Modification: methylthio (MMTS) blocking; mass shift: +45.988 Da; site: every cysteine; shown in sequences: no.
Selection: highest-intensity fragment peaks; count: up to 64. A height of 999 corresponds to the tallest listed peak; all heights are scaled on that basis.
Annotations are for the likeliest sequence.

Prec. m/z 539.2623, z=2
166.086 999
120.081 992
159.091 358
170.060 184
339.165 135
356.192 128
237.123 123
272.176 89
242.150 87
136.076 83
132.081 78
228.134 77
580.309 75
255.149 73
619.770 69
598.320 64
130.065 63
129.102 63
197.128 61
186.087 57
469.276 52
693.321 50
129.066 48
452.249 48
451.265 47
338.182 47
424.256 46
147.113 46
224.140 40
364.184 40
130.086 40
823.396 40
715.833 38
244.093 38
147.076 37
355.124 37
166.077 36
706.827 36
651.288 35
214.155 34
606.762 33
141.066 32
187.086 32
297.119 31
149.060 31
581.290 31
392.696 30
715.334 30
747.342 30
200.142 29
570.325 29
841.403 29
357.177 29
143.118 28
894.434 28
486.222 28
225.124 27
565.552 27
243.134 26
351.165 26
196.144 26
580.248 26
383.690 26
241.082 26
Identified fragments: 120.081 (Imm-F), 129.066 (int. GA), 166.086 (y1), 186.087 (int. GGA), 214.155 (a2), 224.140 (b2-H2O), 225.124 (b2-NH3), 228.134 (int. LN), 237.123 (y2), 242.150 (b2), 243.134 (int. LE), 244.093 (int. EGG), 338.182 (b3-H2O), 339.165 (b3-NH3), 351.165 (y4), 356.192 (b3), 357.177 (int. NLE), 451.265 (b4-H2O), 452.249 (b4-NH3), 469.276 (b4), 486.222 (int. NLEE), 570.325 (a5), 580.309 (b5-H2O), 581.290 (b5-NH3), 598.320 (b5), 823.396 (b8-H2O), 841.403 (b8), 894.434 (b9-H2O)
Best hit: QLNLEEGGAF
Conf.: near certain
Modifications: none
Formula: C47H72N12O17
Matched intensity: 63%
Bonds covered: 7 of 9
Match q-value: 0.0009
Protein's organism: Marchantia polymorpha
Measured neutral mass: 1076.510 Da
Specificity: one end was not made by the enzyme
Order not fixed by the main ion series: Q1-L2

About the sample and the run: Sample species: Marchantia polymorpha. Cleaved with trypsin. Fragmentation was carried out by HCD, with Orbitrap Exploris 480 as the instrument.